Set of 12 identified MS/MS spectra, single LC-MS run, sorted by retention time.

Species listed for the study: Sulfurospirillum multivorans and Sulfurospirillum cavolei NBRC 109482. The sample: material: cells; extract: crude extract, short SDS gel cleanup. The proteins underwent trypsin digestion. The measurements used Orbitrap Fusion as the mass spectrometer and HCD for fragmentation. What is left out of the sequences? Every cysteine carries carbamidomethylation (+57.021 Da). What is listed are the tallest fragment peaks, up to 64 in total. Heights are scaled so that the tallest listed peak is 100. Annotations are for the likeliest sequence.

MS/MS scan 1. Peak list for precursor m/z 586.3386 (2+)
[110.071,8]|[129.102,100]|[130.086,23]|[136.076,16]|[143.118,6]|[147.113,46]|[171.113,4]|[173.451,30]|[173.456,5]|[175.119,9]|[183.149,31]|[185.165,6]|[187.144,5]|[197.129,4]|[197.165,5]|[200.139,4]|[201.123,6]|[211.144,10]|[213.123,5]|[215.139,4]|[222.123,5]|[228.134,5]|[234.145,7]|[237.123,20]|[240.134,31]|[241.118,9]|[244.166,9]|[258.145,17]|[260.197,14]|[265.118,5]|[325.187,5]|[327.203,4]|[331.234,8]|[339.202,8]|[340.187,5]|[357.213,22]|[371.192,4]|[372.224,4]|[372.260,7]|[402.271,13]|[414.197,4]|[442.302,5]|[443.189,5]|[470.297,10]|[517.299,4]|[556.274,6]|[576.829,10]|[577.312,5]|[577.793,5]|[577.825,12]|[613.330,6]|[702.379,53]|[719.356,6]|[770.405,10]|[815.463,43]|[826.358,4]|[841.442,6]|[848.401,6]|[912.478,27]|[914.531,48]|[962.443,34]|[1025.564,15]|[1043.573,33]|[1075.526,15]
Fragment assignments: 147.11: y1 +K | 260.20: y2 +I | 331.23: y3 +A | 402.27: y4 +A | 517.30: y5 +D | 702.38: y7 +GQ | 815.46: y8 +I | 914.53: y9 +V | 1043.57: y10 +E | 258.15: b2 +KE | 357.21: b3 +V | 470.30: b4 +I | 770.41: b7 +GQD | 841.44: b8 +A | 912.48: b9 +A | 1025.56: b10 +I | 129.10: y1-H2O | 130.09: y1-NH3 | 240.13: b2-H2O | 241.12: b2-NH3 | 339.20: b3-H2O | 340.19: b3-NH3 | 442.30: a4 | 577.83: p-NH3 2+ | 143.12: internal IG-CO | 171.11: internal IG | 371.19: internal DAAI | 414.20: internal IGQD
Best match: KEVIGQDAAIK
Assignment confidence: 0.99
Alternative assignments: none found

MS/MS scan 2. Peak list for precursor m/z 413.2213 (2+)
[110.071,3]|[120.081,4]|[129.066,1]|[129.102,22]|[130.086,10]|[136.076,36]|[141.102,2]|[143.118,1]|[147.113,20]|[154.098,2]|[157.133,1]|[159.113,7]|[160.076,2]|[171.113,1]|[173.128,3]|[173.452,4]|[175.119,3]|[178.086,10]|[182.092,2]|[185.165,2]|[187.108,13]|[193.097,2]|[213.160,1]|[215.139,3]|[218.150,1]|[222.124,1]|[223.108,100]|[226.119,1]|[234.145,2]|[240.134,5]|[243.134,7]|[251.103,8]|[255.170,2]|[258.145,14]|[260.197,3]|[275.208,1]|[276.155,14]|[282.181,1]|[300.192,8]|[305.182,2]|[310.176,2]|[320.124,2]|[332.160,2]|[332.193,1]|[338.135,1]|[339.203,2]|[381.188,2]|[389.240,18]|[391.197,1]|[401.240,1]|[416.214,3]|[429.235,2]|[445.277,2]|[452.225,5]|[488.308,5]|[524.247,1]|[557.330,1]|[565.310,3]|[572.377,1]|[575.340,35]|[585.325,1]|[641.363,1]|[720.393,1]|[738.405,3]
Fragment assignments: 147.11: y1 +K | 276.16: y2 +E | 389.24: y3 +L | 488.31: y4 +V | 575.34: y5 +S | 738.41: y6 +Y | 251.10: b2 +SY | 338.14: b3 +S | 129.10: y1-H2O | 130.09: y1-NH3 | 258.15: y2-H2O | 557.33: y5-H2O | 720.39: y6-H2O | 320.12: b3-H2O | 223.11: a2 | 159.11: internal SV-CO | 185.17: internal VL-CO | 187.11: internal SV | 213.16: internal VL | 215.14: internal LE-CO | 243.13: internal LE | 282.18: internal SVL-H2O | 300.19: internal SVL | 429.24: internal SVLE | 136.08: Y immonium
Best match: SYSVLEK
Assignment confidence: 0.99
Alternative assignments: none found

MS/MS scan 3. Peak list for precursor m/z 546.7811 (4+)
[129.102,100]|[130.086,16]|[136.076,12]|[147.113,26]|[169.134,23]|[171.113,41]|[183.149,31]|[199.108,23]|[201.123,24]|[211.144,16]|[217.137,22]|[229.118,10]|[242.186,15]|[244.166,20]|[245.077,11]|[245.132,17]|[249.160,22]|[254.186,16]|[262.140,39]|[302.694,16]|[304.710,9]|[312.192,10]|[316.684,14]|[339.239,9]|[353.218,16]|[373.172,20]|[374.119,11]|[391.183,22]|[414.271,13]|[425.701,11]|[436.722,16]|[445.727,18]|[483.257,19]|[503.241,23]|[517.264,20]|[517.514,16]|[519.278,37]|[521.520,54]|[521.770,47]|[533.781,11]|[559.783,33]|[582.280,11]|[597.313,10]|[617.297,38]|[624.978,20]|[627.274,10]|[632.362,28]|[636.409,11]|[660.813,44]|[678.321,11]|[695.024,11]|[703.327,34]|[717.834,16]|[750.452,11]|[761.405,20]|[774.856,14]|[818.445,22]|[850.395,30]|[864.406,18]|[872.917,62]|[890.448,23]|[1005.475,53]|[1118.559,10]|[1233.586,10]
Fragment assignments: 147.11: y1 +K | 262.14: y2 +D | 391.18: y3 +E | 519.28: y4 +K | 632.36: y5 +I | 316.68: y5 2+ | 761.41: y6 +E | 890.45: y7 +E | 445.73: y7 2+ | 1005.48: y8 +D | 503.24: y8 2+ | 1118.56: y9 +I | 559.78: y9 2+ | 1233.59: y10 +D | 617.30: y10 2+ | 660.81: y11 2+ +S | 717.83: y12 2+ +N | 774.86: y13 2+ +N | 872.92: y15 2+ +PV | 582.28: y15 3+ | 624.98: y16 3+ +K | 695.02: y18 3+ +PI | 521.52: y18 4+ | 199.11: b2 +TP | 312.19: b3 +I | 636.41: b6 +KPV | 750.45: b7 +N | 533.78: b10 2+ +NSD | 129.10: y1-H2O | 130.09: y1-NH3 | 373.17: y3-H2O | 436.72: y7-H2O 2+ | 864.41: y15-NH3 2+ | 171.11: a2 | 183.15: internal PI-CO | 201.12: internal DI-CO | 211.14: internal PI | 229.12: internal DI | 242.19: internal IK | 245.08: internal DE | 339.24: internal PIK | 374.12: internal DEE | 627.27: internal PVNNSD | 521.77: y18 4+ isotope
Best match: TPIKPVNNSDIDEEIKEDK
Assignment confidence: 0.99
Alternative assignments: none found

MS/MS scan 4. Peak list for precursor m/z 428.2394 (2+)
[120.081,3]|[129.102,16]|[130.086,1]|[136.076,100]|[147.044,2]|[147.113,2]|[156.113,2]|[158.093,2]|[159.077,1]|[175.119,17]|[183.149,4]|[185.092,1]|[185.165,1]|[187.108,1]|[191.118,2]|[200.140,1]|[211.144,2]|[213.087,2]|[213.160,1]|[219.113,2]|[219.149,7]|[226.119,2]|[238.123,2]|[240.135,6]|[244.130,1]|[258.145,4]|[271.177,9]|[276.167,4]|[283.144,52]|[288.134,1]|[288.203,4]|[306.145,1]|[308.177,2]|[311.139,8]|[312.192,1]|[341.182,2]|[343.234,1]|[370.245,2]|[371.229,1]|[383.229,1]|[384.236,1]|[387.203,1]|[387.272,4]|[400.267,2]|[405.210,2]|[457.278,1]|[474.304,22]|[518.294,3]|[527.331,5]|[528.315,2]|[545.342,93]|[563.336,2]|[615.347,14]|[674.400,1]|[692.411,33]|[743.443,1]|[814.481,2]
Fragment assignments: 175.12: y1 +R | 288.20: y2 +I | 387.27: y3 +V | 474.30: y4 +S | 545.34: y5 +A | 692.41: y6 +F | 311.14: b2 +YF | 158.09: y1-NH3 | 271.18: y2-NH3 | 370.25: y3-NH3 | 457.28: y4-NH3 | 527.33: y5-H2O | 528.32: y5-NH3 | 674.40: y6-H2O | 283.14: a2 | 159.08: internal AS | 185.17: internal VI-CO | 187.11: internal SV | 191.12: internal FA-CO | 213.16: internal VI | 219.11: internal FA | 240.14: internal ASV-H2O | 258.15: internal ASV | 288.13: internal FAS-H2O | 306.15: internal FAS | 371.23: internal ASVI | 120.08: F immonium | 136.08: Y immonium
Best match: YFASVIR
Assignment confidence: 0.99
Alternative assignments: none found

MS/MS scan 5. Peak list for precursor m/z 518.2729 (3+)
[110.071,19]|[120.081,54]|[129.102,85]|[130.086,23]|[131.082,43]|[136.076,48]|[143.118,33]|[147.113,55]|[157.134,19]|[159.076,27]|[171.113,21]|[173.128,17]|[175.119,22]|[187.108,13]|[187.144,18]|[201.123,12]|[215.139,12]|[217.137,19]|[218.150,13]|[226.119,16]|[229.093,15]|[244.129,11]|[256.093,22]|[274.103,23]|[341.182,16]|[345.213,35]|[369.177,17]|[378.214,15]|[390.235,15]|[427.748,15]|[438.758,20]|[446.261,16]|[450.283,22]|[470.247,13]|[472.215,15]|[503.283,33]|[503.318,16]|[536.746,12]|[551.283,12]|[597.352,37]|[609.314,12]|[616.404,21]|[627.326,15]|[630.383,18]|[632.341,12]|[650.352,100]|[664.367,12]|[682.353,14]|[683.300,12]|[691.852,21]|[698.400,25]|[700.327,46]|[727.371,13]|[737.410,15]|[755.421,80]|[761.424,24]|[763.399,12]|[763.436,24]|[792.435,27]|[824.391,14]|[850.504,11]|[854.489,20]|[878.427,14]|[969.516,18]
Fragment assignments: 147.11: y1 +K | 691.85: y11 2+ | 727.37: y12 2+ +A | 171.11: b2 +VA | 129.10: y1-H2O | 130.09: y1-NH3 | 390.24: y3-NH3 | 609.31: y10-H2O 2+ | 143.12: a2 | 120.08: F immonium
Best match: VAFEQDAQKEFLK
Assignment confidence: 0.90
Alternative assignments: none found

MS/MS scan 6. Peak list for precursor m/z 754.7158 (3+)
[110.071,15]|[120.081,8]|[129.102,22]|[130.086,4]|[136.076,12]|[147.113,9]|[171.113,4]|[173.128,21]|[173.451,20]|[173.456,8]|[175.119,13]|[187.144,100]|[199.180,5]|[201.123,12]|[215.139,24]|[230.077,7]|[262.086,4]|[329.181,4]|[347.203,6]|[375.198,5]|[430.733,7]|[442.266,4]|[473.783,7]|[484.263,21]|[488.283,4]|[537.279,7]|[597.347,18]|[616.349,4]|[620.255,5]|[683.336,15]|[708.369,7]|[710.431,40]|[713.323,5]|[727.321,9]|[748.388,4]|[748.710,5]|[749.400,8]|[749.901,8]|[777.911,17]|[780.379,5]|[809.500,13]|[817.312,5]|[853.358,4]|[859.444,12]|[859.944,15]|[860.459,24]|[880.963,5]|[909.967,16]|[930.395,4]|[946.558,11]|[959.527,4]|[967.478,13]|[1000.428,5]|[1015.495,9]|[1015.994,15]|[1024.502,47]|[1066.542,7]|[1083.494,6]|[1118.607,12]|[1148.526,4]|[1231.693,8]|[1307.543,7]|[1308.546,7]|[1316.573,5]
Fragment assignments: 175.12: y1 +R | 347.20: y3 +TA | 484.26: y4 +H | 597.35: y5 +I | 710.43: y6 +L | 809.50: y7 +V | 946.56: y8 +H | 473.78: y8 2+ | 1118.61: y10 +GD | 1231.69: y11 +I | 616.35: y11 2+ | 749.40: y13 2+ +HE | 777.91: y14 2+ +G | 859.44: y15 2+ +Y | 909.97: y16 2+ +T | 967.48: y17 2+ +D | 1024.50: y18 2+ +N | 683.34: y18 3+ | 215.14: b2 +TI | 329.18: b3 +N | 1316.57: b12 | 727.32: b13 2+ +H | 1015.50: y18-H2O 2+ | 1015.99: y18-NH3 2+ | 187.14: a2 | 748.71: p-H2O 3+ | 171.11: internal IG | 230.08: internal ND | 110.07: H immonium | 136.08: Y immonium | 749.90: y13 2+ isotope | 859.94: y15 2+ isotope
Best match: TINDTYGHEIGDHVLIHTAR
Assignment confidence: 0.99
Alternative assignments: none found

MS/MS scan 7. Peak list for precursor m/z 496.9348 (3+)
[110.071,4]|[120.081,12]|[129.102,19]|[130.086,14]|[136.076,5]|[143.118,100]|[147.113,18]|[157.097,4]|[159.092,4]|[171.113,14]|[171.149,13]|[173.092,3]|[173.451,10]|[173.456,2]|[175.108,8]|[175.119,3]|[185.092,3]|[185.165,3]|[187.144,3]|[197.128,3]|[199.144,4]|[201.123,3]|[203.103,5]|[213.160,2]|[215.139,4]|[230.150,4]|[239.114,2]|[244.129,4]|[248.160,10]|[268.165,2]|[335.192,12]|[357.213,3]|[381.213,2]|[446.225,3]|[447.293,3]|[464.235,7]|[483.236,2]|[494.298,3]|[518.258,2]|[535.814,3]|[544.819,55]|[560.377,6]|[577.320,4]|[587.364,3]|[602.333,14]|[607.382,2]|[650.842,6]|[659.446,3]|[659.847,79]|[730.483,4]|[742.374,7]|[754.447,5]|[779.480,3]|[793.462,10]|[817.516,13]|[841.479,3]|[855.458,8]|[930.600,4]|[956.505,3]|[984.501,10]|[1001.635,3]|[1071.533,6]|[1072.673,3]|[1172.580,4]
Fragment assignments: 147.11: y1 +K | 248.16: y2 +T | 335.19: y3 +S | 464.24: y4 +E | 577.32: y5 +I | 544.82: y9 2+ | 602.33: y10 2+ +D | 659.85: y11 2+ +D | 171.11: b2 +GI | 129.10: y1-H2O | 130.09: y1-NH3 | 230.15: y2-H2O | 446.23: y4-H2O | 535.81: y9-H2O 2+ | 650.84: y11-H2O 2+ | 143.12: a2
Best match: GIDDIRELIESTK
Assignment confidence: 0.99
Alternative assignments: none found

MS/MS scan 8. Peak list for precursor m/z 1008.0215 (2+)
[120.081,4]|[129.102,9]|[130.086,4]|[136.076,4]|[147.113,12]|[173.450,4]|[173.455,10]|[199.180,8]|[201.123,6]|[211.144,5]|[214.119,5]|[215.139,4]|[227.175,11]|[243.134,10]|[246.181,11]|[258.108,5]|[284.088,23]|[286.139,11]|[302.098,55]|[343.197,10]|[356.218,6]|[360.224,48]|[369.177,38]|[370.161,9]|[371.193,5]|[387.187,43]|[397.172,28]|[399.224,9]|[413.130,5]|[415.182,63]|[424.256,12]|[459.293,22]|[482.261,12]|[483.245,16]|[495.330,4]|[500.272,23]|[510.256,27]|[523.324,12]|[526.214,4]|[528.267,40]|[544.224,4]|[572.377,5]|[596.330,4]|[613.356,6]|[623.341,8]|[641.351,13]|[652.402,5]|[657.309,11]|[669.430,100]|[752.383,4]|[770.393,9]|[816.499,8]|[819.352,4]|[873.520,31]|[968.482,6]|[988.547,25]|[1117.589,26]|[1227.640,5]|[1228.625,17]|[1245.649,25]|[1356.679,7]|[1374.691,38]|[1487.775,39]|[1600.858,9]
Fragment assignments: 147.11: y1 +K | 246.18: y2 +V | 360.22: y3 +N | 459.29: y4 +V | 572.38: y5 +L | 669.43: y6 +P | 816.50: y7 +F | 873.52: y8 +G | 988.55: y9 +D | 1117.59: y10 +E | 1245.65: y11 +Q | 1374.69: y12 +E | 1487.78: y13 +L | 1600.86: y14 +I | 302.10: b3 +EGD | 415.18: b4 +I | 528.27: b5 +I | 641.35: b6 +L | 770.39: b7 +E | 129.10: y1-H2O | 130.09: y1-NH3 | 343.20: y3-NH3 | 652.40: y6-NH3 | 1227.64: y11-H2O | 1228.63: y11-NH3 | 1356.68: y12-H2O | 284.09: b3-H2O | 397.17: b4-H2O | 510.26: b5-H2O | 623.34: b6-H2O | 752.38: b7-H2O | 387.19: a4 | 500.27: a5 | 613.36: a6 | 199.18: internal II-CO | 211.14: internal PL | 214.12: internal VN | 215.14: internal LE-CO | 227.18: internal II | 243.13: internal LE | 258.11: internal EQ | 286.14: internal GDI | 356.22: internal ILE | 371.19: internal LEQ | 399.22: internal GDII | 424.26: internal PLVN | 523.32: internal PLVNV | 120.08: F immonium
Best match: EGDIILEQEDGFPLVNVK
Assignment confidence: 0.99
Alternative assignments: none found

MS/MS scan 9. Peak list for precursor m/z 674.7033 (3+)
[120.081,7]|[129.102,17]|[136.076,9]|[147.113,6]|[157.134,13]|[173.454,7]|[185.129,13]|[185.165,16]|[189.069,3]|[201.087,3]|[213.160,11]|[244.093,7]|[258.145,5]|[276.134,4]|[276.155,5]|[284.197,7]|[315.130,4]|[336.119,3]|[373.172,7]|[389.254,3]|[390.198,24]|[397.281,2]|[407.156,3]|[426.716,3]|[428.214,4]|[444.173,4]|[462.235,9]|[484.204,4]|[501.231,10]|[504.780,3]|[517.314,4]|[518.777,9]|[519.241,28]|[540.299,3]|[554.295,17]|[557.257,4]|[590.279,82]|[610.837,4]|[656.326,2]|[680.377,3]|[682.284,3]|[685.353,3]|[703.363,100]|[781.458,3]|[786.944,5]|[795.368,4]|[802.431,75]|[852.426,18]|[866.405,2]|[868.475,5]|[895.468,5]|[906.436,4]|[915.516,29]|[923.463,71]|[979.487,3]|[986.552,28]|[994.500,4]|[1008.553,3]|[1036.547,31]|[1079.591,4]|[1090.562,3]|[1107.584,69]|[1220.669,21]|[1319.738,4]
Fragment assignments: 147.11: y1 +K | 276.16: y2 +E | 390.20: y3 +N | 519.24: y4 +E | 590.28: y5 +A | 703.36: y6 +L | 802.43: y7 +V | 915.52: y8 +I | 986.55: y9 +A | 389.25: b3 +KIF | 517.31: b4 +Q | 680.38: b5 +Y | 852.43: b7 +GD | 426.72: b7 2+ | 923.46: b8 +A | 462.24: b8 2+ | 1036.55: b9 +I | 518.78: b9 2+ | 1107.58: b10 +A | 554.30: b10 2+ | 1220.67: b11 +I | 610.84: b11 2+ | 1319.74: b12 +V | 129.10: y1-H2O | 258.15: y2-H2O | 373.17: y3-NH3 | 501.23: y4-H2O | 685.35: y6-H2O | 906.44: b8-NH3 | 1090.56: b10-NH3 | 895.47: a8 | 1008.55: a9 | 1079.59: a10 | 157.13: internal AI-CO | 185.13: internal AI | 185.17: internal IV-CO | 201.09: internal AE | 213.16: internal IV | 244.09: internal EN | 276.13: internal FQ | 284.20: internal AIV | 315.13: internal AEN | 336.12: internal YGD | 397.28: internal IAIV | 407.16: internal YGDA | 428.21: internal LAEN | 444.17: internal AENE | 120.08: F immonium | 136.08: Y immonium
Best match: KIFQYGDAIAIVLAENEK
Assignment confidence: 0.99
Alternative assignments: none found

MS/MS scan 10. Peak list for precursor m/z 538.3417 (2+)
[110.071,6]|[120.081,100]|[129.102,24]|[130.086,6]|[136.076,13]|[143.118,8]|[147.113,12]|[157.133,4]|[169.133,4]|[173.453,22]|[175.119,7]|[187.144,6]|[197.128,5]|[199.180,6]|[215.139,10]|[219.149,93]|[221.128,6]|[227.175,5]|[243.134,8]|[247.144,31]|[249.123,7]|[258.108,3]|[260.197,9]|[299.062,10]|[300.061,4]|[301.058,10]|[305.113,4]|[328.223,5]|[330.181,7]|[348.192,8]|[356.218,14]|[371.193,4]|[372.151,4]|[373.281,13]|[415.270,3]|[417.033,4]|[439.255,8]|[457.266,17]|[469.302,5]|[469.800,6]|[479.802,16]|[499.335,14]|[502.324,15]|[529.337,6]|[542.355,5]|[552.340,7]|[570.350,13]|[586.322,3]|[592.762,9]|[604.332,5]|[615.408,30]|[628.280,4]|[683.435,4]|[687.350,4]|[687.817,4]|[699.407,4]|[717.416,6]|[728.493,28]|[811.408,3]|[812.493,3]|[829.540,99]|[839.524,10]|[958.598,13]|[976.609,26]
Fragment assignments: 147.11: y1 +K | 260.20: y2 +L | 373.28: y3 +L | 502.32: y4 +E | 615.41: y5 +I | 728.49: y6 +L | 829.54: y7 +T | 415.27: y7 2+ | 976.61: y8 +F | 247.14: b2 +VF | 348.19: b3 +T | 129.10: y1-H2O | 130.09: y1-NH3 | 958.60: y8-H2O | 479.80: y8-H2O 2+ | 330.18: b3-H2O | 219.15: a2 | 529.34: p-H2O 2+ | 187.14: internal TL-CO | 197.13: internal TL-H2O | 199.18: internal LI-CO | 215.14: internal TL | 221.13: internal FT-CO | 227.18: internal LI | 243.13: internal IE | 249.12: internal FT | 328.22: internal TLI | 356.22: internal LIE | 457.27: internal TLIE | 469.30: internal LIEL | 120.08: F immonium
Best match: VFTLIELLK
Assignment confidence: 0.99
Alternative assignments: none found

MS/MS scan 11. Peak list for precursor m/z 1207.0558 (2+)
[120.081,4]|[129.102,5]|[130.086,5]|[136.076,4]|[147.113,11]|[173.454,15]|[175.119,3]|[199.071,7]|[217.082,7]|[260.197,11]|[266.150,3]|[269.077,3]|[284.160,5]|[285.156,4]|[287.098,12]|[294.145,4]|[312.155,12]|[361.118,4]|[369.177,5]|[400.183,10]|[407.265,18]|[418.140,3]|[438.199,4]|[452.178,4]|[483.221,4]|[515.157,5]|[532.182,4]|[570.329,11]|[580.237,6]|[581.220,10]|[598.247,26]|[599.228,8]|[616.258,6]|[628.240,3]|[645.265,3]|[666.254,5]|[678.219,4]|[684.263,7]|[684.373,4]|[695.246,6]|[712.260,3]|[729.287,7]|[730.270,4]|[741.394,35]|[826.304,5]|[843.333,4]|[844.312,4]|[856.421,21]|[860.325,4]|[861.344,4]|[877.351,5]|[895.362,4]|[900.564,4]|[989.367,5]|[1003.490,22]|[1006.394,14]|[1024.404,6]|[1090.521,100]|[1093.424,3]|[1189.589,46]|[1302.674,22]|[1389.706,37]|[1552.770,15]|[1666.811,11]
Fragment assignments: 147.11: y1 +K | 260.20: y2 +I | 407.27: y3 +F | 570.33: y4 +Y | 684.37: y5 +N | 741.39: y6 +G | 856.42: y7 +D | 1003.49: y8 +F | 1090.52: y9 +S | 1189.59: y10 +V | 1302.67: y11 +L | 1389.71: y12 +S | 1552.77: y13 +Y | 1666.81: y14 +N | 217.08: b2 +ES | 616.26: b6 | 861.34: b8 +MN | 1024.40: b9 +Y | 129.10: y1-H2O | 130.09: y1-NH3 | 199.07: b2-H2O | 312.16: b3-H2O | 369.18: b4-H2O | 483.22: b5-H2O | 598.25: b6-H2O | 599.23: b6-NH3 | 729.29: b7-H2O | 730.27: b7-NH3 | 843.33: b8-H2O | 844.31: b8-NH3 | 1006.39: b9-H2O | 1093.42: b10-H2O | 285.16: internal IGN | 287.10: internal GND | 361.12: internal NDM | 400.18: internal IGND | 418.14: internal GNDM | 120.08: F immonium | 136.08: Y immonium
Best match: ESIGNDMNYSLVSFDGNYFIK
Assignment confidence: 0.99
Alternative assignments: none found

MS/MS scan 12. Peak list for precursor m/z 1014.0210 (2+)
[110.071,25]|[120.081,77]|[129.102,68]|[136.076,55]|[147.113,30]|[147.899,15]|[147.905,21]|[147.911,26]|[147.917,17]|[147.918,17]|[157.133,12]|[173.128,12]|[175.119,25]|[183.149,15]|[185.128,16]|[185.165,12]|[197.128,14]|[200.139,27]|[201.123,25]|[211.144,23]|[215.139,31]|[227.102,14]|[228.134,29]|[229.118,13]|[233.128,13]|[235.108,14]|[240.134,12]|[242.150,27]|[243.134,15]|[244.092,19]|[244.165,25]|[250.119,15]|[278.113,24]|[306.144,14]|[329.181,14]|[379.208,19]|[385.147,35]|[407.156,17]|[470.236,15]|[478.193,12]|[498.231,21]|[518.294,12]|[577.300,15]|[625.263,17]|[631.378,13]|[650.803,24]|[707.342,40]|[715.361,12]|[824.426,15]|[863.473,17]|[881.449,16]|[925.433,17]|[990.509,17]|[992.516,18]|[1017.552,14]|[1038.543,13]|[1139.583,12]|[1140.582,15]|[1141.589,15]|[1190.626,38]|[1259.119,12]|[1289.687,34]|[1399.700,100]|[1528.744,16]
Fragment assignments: 147.11: y1 +K | 990.51: y9 | 1190.63: y11 +SI | 1289.69: y12 +V | 278.11: b2 +NY | 407.16: b3 +E | 478.19: b4 +A | 625.26: b5 +F | 129.10: y1-H2O | 250.12: a2 | 329.18: internal SIQ | 120.08: F immonium | 136.08: Y immonium
Best match: NYEAFIVSIDALDTSIQK
Assignment confidence: 0.90
Alternative assignments: none found